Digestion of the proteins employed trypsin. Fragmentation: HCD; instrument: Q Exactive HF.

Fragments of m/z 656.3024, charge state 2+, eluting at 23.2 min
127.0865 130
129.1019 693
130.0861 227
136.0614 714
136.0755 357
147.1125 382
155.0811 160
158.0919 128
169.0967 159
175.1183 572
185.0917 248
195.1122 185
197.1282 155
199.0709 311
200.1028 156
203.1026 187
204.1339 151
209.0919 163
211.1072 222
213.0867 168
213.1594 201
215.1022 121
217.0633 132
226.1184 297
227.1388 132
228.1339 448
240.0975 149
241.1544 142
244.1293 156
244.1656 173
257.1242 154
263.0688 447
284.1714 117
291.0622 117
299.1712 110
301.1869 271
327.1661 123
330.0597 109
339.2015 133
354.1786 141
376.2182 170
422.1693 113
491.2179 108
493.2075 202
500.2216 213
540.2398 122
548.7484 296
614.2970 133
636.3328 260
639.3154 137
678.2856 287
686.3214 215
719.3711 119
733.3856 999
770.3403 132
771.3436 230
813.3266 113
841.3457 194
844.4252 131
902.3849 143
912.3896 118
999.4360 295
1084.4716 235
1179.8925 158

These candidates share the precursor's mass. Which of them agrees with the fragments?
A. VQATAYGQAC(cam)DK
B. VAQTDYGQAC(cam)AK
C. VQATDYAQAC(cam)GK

Answer: A
b and y ion matches: 9 for A, 3 for B and 6 for C.

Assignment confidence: almost certain, 99%
Ion assignments:
147.11  y1
422.17  y3
493.21  y4
678.29  y6
841.35  y7
912.39  y8
1084.47  y10
228.13  b2
299.17  b3
129.10  y1-H2O
130.09  y1-NH3
244.13  y2-H2O
211.11  b2-NH3
257.12  int GQA
136.08  immonium Y